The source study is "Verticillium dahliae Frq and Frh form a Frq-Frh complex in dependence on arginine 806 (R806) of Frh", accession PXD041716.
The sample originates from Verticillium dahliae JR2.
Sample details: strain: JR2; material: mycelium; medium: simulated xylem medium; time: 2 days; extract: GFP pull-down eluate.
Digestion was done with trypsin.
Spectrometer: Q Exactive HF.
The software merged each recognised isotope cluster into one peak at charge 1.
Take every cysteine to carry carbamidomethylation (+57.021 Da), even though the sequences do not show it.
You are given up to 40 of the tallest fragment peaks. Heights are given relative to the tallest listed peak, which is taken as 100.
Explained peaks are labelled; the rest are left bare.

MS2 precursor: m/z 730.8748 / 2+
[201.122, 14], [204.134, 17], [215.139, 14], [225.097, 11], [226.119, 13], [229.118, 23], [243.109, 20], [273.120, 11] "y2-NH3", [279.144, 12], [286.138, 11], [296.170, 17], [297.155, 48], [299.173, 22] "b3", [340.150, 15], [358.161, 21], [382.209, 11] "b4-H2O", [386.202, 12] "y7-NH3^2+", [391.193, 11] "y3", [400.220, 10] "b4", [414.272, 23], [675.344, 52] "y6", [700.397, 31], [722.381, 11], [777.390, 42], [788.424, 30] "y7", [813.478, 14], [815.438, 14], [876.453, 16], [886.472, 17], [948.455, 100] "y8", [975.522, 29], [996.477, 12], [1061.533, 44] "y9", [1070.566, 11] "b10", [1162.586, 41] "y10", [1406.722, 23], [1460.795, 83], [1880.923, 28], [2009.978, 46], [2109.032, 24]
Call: IGQTLCLGNLTDR
Estimated confidence: 0.90
PTMs: only the fixed ones; Matched intensity: 35%; Backbone bonds with an ion: 6 of 12; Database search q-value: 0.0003; Order not shown by the fragments: I1-Q3, G8-L10, T11-R13